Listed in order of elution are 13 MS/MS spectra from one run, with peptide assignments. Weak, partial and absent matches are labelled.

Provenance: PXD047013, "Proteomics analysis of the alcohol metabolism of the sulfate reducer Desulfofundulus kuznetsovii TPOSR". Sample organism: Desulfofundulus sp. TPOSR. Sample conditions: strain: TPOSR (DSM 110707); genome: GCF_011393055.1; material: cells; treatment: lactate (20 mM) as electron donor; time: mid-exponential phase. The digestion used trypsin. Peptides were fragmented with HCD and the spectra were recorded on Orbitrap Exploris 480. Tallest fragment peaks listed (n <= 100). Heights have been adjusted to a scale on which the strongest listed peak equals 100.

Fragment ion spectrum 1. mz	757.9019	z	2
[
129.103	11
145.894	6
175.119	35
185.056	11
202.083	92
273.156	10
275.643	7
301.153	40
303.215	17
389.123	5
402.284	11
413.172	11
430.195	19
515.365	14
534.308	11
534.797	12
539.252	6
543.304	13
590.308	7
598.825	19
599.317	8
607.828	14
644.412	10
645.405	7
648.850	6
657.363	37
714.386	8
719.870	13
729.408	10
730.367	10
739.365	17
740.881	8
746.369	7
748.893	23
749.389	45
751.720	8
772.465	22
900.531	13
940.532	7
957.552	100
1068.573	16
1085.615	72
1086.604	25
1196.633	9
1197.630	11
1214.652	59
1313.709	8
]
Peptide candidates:
1. SNVEQGQQELVKR, 99%
PTMs: none
Annotated peaks: 175.119 -> y1 | 185.056 -> b2-NH3 | 202.083 -> b2 | 273.156 -> a3 | 301.153 -> b3 | 303.215 -> y2 | 402.284 -> y3 | 413.172 -> b4-NH3 | 430.195 -> b4 | 515.365 -> y4 | 534.308 -> y9-H2O++ | 534.797 -> y9-NH3++ | 543.304 -> y9++ | 598.825 -> y10-H2O++ | 599.317 -> y10-NH3++ | 607.828 -> y10++ | 644.412 -> y5 | 648.850 -> y11-NH3++ | 657.363 -> y11++ | 714.386 -> y12++ | 748.893 -> p-H2O++ | 749.389 -> p-NH3++ | 772.465 -> y6 | 900.531 -> y7 | 940.532 -> y8-NH3 | 957.552 -> y8 | 1068.573 -> y9-NH3 | 1085.615 -> y9 | 1196.633 -> y10-H2O | 1197.630 -> y10-NH3 | 1214.652 -> y10 | 1313.709 -> y11

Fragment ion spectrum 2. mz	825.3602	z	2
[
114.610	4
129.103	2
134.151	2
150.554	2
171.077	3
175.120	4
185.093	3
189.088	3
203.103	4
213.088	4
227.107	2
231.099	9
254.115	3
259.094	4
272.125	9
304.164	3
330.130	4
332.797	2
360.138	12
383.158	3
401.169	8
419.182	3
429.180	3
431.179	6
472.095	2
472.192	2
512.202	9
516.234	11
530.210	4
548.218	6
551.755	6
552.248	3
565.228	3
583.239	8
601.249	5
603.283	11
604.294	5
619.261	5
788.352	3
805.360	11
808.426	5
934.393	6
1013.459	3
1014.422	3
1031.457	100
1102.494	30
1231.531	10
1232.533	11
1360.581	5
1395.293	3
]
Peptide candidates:
1. STTEEAPEW(+15.99)GNQER, 90%
PTMs: oxidation on W9
Annotated peaks: 171.077 -> b2-H2O | 175.120 -> y1 | 185.093 -> internal-TT-H2O | 189.088 -> b2 | 203.103 -> internal-TT | 213.088 -> internal-TE-H2O | 231.099 -> internal-TE | 259.094 -> internal-EE | 272.125 -> b3-H2O | 304.164 -> y2 | 330.130 -> internal-EEA | 401.169 -> b4-H2O | 419.182 -> b4 | 429.180 -> internal-PEW(+15.99) | 431.179 -> internal-TEEA | 516.234 -> y8++ | 530.210 -> b5-H2O | 548.218 -> b5 | 551.755 -> y9++ | 601.249 -> b6-H2O | 603.283 -> y5 | 619.261 -> b6 | 805.360 -> y6 | 934.393 -> y7 | 1013.459 -> y8-H2O | 1014.422 -> y8-NH3 | 1031.457 -> y8 | 1102.494 -> y9 | 1231.531 -> y10 | 1232.533 -> y10 isotope | 1360.581 -> y11

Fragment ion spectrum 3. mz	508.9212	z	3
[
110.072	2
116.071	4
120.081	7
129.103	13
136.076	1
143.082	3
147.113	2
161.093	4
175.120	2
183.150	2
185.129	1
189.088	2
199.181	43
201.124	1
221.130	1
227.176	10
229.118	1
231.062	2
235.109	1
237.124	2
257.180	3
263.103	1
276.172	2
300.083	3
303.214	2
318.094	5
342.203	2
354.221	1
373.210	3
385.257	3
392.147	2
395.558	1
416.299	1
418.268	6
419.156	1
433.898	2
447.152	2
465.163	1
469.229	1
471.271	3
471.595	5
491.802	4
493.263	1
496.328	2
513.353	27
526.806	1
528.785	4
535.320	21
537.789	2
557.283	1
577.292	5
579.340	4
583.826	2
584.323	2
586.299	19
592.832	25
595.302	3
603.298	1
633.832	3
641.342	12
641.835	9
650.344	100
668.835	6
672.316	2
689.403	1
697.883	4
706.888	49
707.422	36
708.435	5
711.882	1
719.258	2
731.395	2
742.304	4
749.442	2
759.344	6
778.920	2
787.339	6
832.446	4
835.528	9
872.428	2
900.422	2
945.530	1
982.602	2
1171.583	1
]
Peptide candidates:
1. STFDEITKTEPEK, 90%
PTMs: none
Annotated peaks: 120.081 -> imm F | 129.103 -> y1-H2O | 147.113 -> y1 | 161.093 -> a2 | 189.088 -> b2 | 373.210 -> y3 | 528.785 -> y9-H2O++ | 537.789 -> y9++ | 586.299 -> y10-H2O++ | 595.302 -> y10++ | 603.298 -> y5 | 668.835 -> y11++ | 731.395 -> y6 | 832.446 -> y7 | 945.530 -> y8 | 1171.583 -> y10-H2O

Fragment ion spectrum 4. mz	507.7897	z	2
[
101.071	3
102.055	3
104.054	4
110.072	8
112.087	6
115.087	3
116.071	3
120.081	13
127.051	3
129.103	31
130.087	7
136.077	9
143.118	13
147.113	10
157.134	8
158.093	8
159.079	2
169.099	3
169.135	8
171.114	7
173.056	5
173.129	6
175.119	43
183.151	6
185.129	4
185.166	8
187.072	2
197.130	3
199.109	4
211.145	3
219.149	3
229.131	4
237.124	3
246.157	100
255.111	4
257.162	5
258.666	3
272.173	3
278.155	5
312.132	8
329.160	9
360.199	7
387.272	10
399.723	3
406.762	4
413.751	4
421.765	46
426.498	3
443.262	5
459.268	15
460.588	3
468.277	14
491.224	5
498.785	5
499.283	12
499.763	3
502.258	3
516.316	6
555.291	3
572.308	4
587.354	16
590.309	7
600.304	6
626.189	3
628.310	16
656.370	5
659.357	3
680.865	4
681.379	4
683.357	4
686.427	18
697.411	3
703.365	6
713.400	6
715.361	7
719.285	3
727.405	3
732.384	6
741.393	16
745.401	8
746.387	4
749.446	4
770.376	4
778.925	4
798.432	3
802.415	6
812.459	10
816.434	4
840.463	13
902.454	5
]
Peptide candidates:
1. GDRVAELVR, 99%
PTMs: none
Annotated peaks: 102.055 -> imm E | 112.087 -> imm R-NH3 | 158.093 -> y1-NH3 | 173.056 -> b2 | 175.119 -> y1 | 257.162 -> y2-NH3 | 312.132 -> b3-NH3 | 329.160 -> b3 | 387.272 -> y3 | 421.765 -> y7++ | 498.785 -> p-H2O++ | 499.283 -> p-NH3++ | 516.316 -> y4 | 587.354 -> y5 | 628.310 -> b6 | 686.427 -> y6 | 713.400 -> a7 | 741.393 -> b7 | 840.463 -> b8

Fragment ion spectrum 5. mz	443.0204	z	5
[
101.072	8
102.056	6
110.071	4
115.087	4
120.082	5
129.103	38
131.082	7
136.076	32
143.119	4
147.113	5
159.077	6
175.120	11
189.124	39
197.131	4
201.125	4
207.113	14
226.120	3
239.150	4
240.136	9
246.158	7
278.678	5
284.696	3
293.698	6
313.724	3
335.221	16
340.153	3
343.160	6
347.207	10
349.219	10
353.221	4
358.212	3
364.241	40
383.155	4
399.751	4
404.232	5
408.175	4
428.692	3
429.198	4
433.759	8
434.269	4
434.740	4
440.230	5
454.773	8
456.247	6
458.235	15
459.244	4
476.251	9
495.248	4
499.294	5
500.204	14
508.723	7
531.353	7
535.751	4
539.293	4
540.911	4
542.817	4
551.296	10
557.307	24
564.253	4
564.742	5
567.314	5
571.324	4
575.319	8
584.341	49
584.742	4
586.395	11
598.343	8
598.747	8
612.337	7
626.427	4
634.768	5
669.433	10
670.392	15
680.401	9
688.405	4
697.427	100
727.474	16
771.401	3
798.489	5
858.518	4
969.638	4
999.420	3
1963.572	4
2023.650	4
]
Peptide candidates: unknown

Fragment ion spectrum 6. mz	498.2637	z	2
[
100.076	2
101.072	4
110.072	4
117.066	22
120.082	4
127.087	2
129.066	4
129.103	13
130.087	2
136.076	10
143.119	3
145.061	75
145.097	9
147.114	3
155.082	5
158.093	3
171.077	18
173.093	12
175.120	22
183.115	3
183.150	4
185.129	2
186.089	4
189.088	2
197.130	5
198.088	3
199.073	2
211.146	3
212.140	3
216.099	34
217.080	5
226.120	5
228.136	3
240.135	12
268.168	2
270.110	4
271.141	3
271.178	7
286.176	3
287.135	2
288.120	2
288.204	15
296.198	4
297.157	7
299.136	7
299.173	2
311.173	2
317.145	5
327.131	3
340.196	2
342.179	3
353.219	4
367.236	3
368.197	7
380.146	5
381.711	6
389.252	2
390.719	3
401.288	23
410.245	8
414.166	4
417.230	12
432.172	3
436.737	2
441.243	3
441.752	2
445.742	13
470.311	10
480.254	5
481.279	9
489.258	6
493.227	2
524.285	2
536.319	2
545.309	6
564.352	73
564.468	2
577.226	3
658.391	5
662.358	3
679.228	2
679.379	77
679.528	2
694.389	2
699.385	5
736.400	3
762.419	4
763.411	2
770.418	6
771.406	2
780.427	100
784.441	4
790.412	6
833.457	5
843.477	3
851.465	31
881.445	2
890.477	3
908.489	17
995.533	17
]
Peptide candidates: unidentified

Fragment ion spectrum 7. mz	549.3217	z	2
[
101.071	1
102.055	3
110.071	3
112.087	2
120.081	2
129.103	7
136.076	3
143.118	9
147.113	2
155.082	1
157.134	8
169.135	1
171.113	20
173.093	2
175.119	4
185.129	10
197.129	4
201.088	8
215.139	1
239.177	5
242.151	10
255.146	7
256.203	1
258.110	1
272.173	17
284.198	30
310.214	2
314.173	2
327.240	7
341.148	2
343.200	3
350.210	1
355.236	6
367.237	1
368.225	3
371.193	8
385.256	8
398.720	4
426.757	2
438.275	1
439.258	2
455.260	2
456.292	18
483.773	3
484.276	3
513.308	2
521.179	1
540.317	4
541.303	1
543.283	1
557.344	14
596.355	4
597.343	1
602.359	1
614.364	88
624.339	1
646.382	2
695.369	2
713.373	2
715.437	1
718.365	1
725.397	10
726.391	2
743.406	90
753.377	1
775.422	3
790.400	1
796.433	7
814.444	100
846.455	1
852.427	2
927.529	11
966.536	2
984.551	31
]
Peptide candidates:
1. LGLAEGTALPR, 99%
PTMs: none
Annotated peaks: 102.055 -> imm E | 112.087 -> imm R-NH3 | 143.118 -> a2 | 155.082 -> internal-TA-H2O | 157.134 -> internal-LA-CO | 171.113 -> b2 | 173.093 -> internal-TA | 175.119 -> y1 | 185.129 -> internal-LA | 201.088 -> internal-AE | 242.151 -> internal-GLA | 255.146 -> y2-NH3 | 256.203 -> a3 | 258.110 -> internal-AEG | 272.173 -> y2 | 284.198 -> b3 | 314.173 -> internal-LAE | 327.240 -> a4 | 343.200 -> internal-GTAL | 355.236 -> b4 | 371.193 -> internal-GLAE | 385.256 -> y3 | 398.720 -> y8-H2O++ | 455.260 -> y9-H2O++ | 456.292 -> y4 | 483.773 -> y10-H2O++ | 484.276 -> b5 | 513.308 -> a6 | 540.317 -> p-H2O++ | 541.303 -> b6 | 557.344 -> y5 | 596.355 -> y6-H2O | 597.343 -> y6-NH3 | 614.364 -> y6 | 624.339 -> b7-H2O | 695.369 -> b8-H2O | 725.397 -> y7-H2O | 743.406 -> y7 | 796.433 -> y8-H2O | 814.444 -> y8 | 927.529 -> y9 | 966.536 -> y10-H2O | 984.551 -> y10

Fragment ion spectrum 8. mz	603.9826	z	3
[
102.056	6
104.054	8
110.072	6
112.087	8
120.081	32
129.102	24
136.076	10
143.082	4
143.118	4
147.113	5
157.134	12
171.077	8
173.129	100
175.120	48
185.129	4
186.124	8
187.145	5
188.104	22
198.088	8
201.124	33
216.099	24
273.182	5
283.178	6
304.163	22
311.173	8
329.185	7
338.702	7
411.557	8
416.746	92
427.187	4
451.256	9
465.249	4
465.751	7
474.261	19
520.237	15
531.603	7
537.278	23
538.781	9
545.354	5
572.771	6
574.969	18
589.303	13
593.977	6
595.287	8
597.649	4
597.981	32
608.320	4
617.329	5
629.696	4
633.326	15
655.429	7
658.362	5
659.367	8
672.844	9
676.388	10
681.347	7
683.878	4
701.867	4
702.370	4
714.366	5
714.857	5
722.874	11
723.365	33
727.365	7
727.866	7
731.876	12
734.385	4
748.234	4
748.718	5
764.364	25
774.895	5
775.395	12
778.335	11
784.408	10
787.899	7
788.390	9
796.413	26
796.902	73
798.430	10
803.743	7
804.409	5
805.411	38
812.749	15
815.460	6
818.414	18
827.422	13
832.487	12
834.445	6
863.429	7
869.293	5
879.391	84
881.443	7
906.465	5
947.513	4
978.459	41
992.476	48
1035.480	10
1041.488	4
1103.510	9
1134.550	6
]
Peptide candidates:
1. SLFTEREN(+0.98)GVMTLRR, 99%
PTMs: deamidation on N8
Annotated peaks: 102.056 -> imm E | 104.054 -> imm M | 112.087 -> imm R-NH3 | 120.081 -> imm F | 173.129 -> a2 | 175.120 -> y1 | 201.124 -> b2 | 273.182 -> y4++ | 338.702 -> y5++ | 416.746 -> y7++ | 465.249 -> y8-H2O++ | 465.751 -> y8-NH3++ | 474.261 -> y8++ | 537.278 -> y13+++ | 538.781 -> y9++ | 545.354 -> y4 | 574.969 -> y14+++ | 597.981 -> p-H2O+++ | 608.320 -> y10-NH3++ | 659.367 -> y5-NH3 | 672.844 -> y11-NH3++ | 676.388 -> y5 | 681.347 -> y11++ | 722.874 -> y12-H2O++ | 723.365 -> y12-NH3++ | 731.876 -> y12++ | 734.385 -> b6 | 796.413 -> y13-H2O++ | 796.902 -> y13-NH3++ | 805.411 -> y13++ | 815.460 -> y7-NH3 | 818.414 -> b14++ | 832.487 -> y7 | 863.429 -> b7 | 947.513 -> y8 | 978.459 -> b8 | 1035.480 -> b9 | 1134.550 -> b10

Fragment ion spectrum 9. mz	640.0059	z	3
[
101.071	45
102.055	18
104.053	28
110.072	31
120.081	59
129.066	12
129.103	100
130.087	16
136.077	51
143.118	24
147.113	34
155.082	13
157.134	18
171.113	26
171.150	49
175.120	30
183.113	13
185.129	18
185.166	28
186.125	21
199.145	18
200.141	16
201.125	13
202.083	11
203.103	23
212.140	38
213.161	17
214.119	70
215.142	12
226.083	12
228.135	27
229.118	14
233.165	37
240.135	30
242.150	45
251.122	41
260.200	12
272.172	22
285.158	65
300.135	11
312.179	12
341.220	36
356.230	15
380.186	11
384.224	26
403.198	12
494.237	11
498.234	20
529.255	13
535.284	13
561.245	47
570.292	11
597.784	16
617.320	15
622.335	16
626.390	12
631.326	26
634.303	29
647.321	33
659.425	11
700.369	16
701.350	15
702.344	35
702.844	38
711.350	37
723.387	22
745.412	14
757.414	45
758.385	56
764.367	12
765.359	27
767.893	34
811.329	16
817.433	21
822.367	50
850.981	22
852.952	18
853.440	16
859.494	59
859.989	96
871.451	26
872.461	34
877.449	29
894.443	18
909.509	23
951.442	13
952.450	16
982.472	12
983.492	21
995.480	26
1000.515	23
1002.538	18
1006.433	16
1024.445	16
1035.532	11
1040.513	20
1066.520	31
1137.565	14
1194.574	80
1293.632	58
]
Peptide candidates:
1. GGVAVIQVGAATETEMKEK, 99%
PTMs: none
Annotated peaks: 101.071 -> imm Q | 102.055 -> imm E | 104.053 -> imm M | 129.103 -> y1-H2O | 130.087 -> y1-NH3 | 147.113 -> y1 | 186.125 -> a3 | 214.119 -> b3 | 228.135 -> internal-GVA | 285.158 -> b4 | 341.220 -> internal-VIQ | 356.230 -> a5 | 384.224 -> b5 | 498.234 -> y8++ | 535.284 -> y4 | 597.784 -> y11++ | 647.321 -> y12++ | 702.344 -> y13-H2O++ | 702.844 -> y13-NH3++ | 711.350 -> y13++ | 767.893 -> y14++ | 817.433 -> y15++ | 852.952 -> y16++ | 877.449 -> b18-H2O++ | 995.480 -> y8 | 1066.520 -> y9 | 1137.565 -> y10 | 1194.574 -> y11 | 1293.632 -> y12

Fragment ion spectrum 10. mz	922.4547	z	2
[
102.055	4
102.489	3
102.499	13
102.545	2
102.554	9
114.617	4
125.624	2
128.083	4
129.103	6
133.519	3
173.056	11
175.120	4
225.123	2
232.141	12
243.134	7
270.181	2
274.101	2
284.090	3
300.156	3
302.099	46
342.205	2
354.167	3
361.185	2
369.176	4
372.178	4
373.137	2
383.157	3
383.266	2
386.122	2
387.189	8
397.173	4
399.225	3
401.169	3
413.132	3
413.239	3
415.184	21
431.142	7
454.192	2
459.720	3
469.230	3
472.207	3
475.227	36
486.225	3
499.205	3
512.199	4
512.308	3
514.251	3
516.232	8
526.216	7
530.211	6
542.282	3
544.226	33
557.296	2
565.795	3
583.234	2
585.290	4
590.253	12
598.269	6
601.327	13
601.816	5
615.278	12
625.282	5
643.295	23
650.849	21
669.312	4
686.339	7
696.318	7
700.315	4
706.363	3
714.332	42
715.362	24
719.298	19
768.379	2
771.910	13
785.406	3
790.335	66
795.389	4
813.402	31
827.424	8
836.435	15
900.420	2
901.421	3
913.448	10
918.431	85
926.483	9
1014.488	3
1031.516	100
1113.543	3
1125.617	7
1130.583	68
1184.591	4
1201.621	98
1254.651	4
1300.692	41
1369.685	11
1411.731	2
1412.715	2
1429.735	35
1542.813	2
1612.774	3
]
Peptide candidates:
1. GDEIEVAVIKAEDNEGR, 99%
PTMs: none
Annotated peaks: 102.055 -> imm E | 173.056 -> b2 | 175.120 -> y1 | 225.123 -> internal-EI-H2O | 232.141 -> y2 | 243.134 -> internal-EI | 270.181 -> internal-VAV | 274.101 -> a3 | 284.090 -> b3-H2O | 300.156 -> internal-EVA | 302.099 -> b3 | 342.205 -> internal-IEV | 354.167 -> internal-EIE-H2O | 361.185 -> y3 | 372.178 -> internal-EIE | 383.266 -> internal-VAVI | 387.189 -> a4 | 397.173 -> b4-H2O | 399.225 -> internal-EVAV | 413.239 -> internal-IEVA | 415.184 -> b4 | 459.720 -> y8++ | 475.227 -> y4 | 516.232 -> a5 | 526.216 -> b5-H2O | 544.226 -> b5 | 565.795 -> y10++ | 590.253 -> y5 | 625.282 -> b6-H2O | 643.295 -> b6 | 650.849 -> y12++ | 686.339 -> a7 | 696.318 -> b7-H2O | 706.363 -> y13-H2O++ | 714.332 -> b7 | 719.298 -> y6 | 771.910 -> y14++ | 785.406 -> a8 | 790.335 -> y7 | 795.389 -> b8-H2O | 813.402 -> b8 | 827.424 -> y15-H2O++ | 836.435 -> y15++ | 900.420 -> y8-H2O | 913.448 -> p-H2O++ | 918.431 -> y8 | 926.483 -> b9 | 1014.488 -> y9-NH3 | 1031.516 -> y9 | 1125.617 -> b11 | 1130.583 -> y10 | 1184.591 -> y11-NH3 | 1201.621 -> y11 | 1254.651 -> b12 | 1300.692 -> y12 | 1369.685 -> b13 | 1411.731 -> y13-H2O | 1412.715 -> y13-NH3 | 1429.735 -> y13 | 1542.813 -> y14 | 1612.774 -> b15

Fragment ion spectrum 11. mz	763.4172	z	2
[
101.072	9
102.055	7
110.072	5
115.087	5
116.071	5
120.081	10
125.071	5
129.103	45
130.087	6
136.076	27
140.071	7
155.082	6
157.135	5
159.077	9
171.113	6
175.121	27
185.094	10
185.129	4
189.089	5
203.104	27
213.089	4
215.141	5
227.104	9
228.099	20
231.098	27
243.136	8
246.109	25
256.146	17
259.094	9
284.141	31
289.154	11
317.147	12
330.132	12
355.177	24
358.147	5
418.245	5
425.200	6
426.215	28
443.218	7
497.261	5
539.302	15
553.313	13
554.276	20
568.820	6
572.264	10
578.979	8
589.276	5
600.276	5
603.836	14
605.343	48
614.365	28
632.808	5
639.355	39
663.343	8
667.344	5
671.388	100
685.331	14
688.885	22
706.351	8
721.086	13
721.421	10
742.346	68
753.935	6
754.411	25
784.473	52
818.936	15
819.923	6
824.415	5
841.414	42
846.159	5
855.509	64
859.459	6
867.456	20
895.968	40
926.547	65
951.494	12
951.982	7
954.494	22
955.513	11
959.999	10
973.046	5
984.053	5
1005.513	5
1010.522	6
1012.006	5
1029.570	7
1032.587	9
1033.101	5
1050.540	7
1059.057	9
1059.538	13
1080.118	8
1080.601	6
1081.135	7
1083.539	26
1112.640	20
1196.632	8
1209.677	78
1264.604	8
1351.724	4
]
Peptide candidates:
1. STGAPWAAIGPVTAAR, 99%
PTMs: none
Annotated peaks: 155.082 -> internal-GP | 157.135 -> internal-AI-CO | 159.077 -> internal-TG | 171.113 -> internal-IG | 175.121 -> y1 | 185.129 -> internal-AI | 189.089 -> b2 | 228.099 -> b3-H2O | 246.109 -> b3 | 256.146 -> internal-PW-CO | 284.141 -> internal-PW | 289.154 -> a4 | 317.147 -> b4 | 355.177 -> internal-APW | 418.245 -> y4 | 426.215 -> internal-APWA | 539.302 -> internal-PWAAI | 600.276 -> b6 | 605.343 -> y12++ | 614.365 -> y6 | 671.388 -> y7 | 742.346 -> b8 | 754.411 -> p-H2O++ | 784.473 -> y8 | 855.509 -> y9 | 926.547 -> y10 | 1112.640 -> y11 | 1209.677 -> y12 | 1351.724 -> b15

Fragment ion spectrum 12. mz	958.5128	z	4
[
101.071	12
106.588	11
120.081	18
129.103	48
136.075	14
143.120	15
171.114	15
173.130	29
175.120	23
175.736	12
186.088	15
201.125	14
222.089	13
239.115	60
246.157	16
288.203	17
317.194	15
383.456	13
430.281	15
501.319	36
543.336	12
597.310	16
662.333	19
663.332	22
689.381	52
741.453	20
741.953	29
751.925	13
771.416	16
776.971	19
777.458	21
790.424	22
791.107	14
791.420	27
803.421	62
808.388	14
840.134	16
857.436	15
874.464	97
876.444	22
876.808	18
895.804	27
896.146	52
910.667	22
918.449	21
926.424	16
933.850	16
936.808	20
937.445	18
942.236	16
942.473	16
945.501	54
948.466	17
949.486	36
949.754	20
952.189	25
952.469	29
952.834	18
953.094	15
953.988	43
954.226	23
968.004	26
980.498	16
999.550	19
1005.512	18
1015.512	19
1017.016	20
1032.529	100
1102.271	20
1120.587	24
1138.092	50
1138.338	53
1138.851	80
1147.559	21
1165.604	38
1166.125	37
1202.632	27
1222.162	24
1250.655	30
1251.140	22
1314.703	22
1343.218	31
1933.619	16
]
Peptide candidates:
1. LGSPLQGHPDMKKLPGVELSTGSLGQGLSAANGMALAAR selected as M+1, 99%
PTMs: none
Annotated peaks: 101.071 -> imm Q | 143.120 -> a2 | 171.114 -> b2 | 173.130 -> internal-LS-CO | 175.120 -> y1 | 186.088 -> internal-QG | 201.125 -> internal-LS | 246.157 -> y2 | 317.194 -> y3 | 430.281 -> y4 | 501.319 -> y5 | 689.381 -> y7 | 751.925 -> b14++ | 790.424 -> b8 | 791.420 -> b8 isotope | 803.421 -> y8 | 857.436 -> y9-NH3 | 874.464 -> y9 | 876.808 -> b26+++ | 895.804 -> b27+++ | 896.146 -> b27+++ isotope | 945.501 -> y10 | 999.550 -> b19++ | 1015.512 -> y11-NH3 | 1032.529 -> y11 | 1165.604 -> b23++ | 1202.632 -> y13 | 1222.162 -> b24++ | 1250.655 -> b25++ | 1314.703 -> b26++ | 1343.218 -> b27++

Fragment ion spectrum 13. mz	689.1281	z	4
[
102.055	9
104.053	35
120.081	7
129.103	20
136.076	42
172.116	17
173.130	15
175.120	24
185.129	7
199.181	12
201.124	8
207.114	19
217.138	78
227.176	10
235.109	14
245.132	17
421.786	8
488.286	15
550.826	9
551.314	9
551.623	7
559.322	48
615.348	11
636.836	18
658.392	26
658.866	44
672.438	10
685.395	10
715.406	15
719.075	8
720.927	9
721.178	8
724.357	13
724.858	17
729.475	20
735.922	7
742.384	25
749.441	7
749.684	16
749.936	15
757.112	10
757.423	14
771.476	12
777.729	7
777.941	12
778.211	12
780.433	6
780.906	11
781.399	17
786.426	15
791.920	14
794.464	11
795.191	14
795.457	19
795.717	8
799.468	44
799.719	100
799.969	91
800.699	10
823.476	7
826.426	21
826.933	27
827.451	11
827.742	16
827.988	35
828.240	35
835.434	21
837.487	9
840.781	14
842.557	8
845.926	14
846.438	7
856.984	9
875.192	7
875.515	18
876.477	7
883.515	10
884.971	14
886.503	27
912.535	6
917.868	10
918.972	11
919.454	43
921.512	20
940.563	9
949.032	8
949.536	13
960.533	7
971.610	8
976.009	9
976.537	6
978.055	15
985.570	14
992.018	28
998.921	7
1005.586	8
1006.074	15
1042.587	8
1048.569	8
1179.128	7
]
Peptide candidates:
1. GKLNGM(+15.99)AMRVPTPNVSVVDLVAELAR, 90%
PTMs: oxidation on M6
Annotated peaks: 102.055 -> imm E | 104.053 -> imm M | 175.120 -> y1 | 488.286 -> y4 | 559.322 -> y5 | 636.836 -> b12++ | 658.392 -> y6 | 742.384 -> b14++ | 771.476 -> y7 | 791.920 -> b15++ | 826.426 -> b16-H2O++ | 826.933 -> b16-H2O++ isotope | 835.434 -> b16++ | 884.971 -> b17++ | 886.503 -> y8 | 985.570 -> y9 | 992.018 -> b19++ | 1048.569 -> b20++